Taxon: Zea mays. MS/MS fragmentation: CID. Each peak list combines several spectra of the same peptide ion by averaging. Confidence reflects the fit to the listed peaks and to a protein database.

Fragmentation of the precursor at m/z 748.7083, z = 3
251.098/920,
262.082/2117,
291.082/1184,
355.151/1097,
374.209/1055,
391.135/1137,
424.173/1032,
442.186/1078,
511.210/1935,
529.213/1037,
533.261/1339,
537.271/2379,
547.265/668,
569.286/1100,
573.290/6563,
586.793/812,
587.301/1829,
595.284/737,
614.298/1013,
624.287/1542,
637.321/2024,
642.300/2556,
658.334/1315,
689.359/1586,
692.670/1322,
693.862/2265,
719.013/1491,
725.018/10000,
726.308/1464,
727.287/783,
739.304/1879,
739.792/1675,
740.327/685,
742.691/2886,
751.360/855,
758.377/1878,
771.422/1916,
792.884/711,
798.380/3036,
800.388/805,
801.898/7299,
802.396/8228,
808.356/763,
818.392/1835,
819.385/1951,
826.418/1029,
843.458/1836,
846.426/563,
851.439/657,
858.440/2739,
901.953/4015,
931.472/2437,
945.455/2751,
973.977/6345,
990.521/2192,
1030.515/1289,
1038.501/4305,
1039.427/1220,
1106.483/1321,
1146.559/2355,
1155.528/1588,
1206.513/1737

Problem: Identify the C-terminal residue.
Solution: R, arginine.

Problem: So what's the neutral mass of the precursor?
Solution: In daltons, 2243.103, from (m/z − 1.00728) × 3.

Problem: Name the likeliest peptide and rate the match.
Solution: APEGSSISELTPLASDRPSSSR (0.99)

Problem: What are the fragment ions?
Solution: 355.151: b_4; 424.173: b_5-H2O; 442.186: b_5; 511.210: b_6-H2O; 529.213: b_6; 533.261: y_5; 586.793: y_11 2+; 614.298: a_7; 624.287: b_7-H2O; 637.321: y_12 2+; 642.300: b_7; 689.359: y_6; 692.670: y_20 3+; 693.862: y_13 2+; 725.018: y_21 3+; 742.691: parent-H2O 3+; 758.377: y_14 2+; 792.884: y_15-H2O 2+; 801.898: y_15 2+; 802.396: y_15 2+ isotope; 858.440: y_16 2+; 901.953: y_17 2+; 945.455: y_18 2+; 973.977: y_19 2+; 1038.501: y_20 2+